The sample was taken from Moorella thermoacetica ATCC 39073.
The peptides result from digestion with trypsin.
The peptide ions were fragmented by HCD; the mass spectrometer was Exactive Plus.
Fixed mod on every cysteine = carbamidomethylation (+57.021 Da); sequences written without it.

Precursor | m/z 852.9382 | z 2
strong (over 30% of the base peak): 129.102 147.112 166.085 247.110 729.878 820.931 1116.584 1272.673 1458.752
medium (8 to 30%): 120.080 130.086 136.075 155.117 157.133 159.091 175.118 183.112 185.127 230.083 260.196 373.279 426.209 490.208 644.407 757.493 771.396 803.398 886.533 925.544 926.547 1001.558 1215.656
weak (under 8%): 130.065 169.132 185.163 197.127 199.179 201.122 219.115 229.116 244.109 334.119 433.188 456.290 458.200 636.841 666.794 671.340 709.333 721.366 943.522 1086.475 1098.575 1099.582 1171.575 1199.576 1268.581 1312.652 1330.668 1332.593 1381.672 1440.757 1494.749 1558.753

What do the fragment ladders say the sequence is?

The uncharged mass of the precursor at m/z 852.9382 (2+) is 1703.862 Da.

With water plus a proton (19.018) as the starting point, the y ladder from the C-terminus reads:
y1 147.112: +128.094 = K
y2 260.196: +113.084 = L/I
y3 373.279: +113.083 = L/I
y5 644.407: +271.128 = possibly D + R
y6 757.493: +113.086 = L/I
y7 886.533: +129.040 = E
y8 1001.558: +115.025 = D
y9 1116.584: +115.026 = D
y10 1215.656: +99.072 = V
y11 1272.673: +57.017 = G
y12 1458.752: +186.079 = W
Between the last y ion and the whole peptide (MH+): 246.12 = possibly F + V, or M(+15.99) + V

Reading the b ions from the N-terminus, with a proton (1.007) as the start:
b2 247.110: +246.103 = possibly M(+15.99) + V
b3 433.188: +186.078 = W
b4 490.208: +57.020 = G
b? 1332.593: +842.385 = a gap (residues unknown)
b? 1558.753: +226.160 = a gap consistent with L/I + L/I
The whole peptide (MH+ - H2O) lies 128.11 above the last b ion, matching K

Together the steps give [246.103]WGVDDEL[271.128]LLK, with each open stretch written as its mass. Leu and Ile weigh the same, so both are written L.

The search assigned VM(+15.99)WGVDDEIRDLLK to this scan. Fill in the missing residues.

Gap 246.103 -> VM(+15.99) (246.104)
Gap 271.128 -> RD (271.128)
Calculated mass 1703.855 Da; observed 1703.862 Da.

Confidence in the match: 0.99
Assigned peaks: y1 = 147.112, y2 = 260.196, y3 = 373.279, y5 = 644.407, y6 = 757.493, y7 = 886.533, y8 = 1001.558, y9 = 1116.584, y10 = 1215.656, y11 = 1272.673, y11^2+ = 636.841, y12 = 1458.752, y12^2+ = 729.878, y13^2+ = 803.398, b2 = 247.110, b3 = 433.188, b4 = 490.208, b11 = 1332.593, b11^2+ = 666.794, b13 = 1558.753, y1-18 = 129.102, y1-17 = 130.086, y9-18 = 1098.575, y12-17^2+ = 721.366, y13-64^2+ = 771.396, b2-64 = 183.112, b4-64 = 426.209, b11-64 = 1268.581, b12-64 = 1381.672, b13-64 = 1494.749, a2 = 219.115, p-64^2+ = 820.931, int(DL-28) = 201.122, int(DL) = 229.116, int(WG) = 244.109, int(M(+15.99)W) = 334.119, int(WGVD) = 458.200, Imm-W = 159.091, y9-18 13C = 1099.582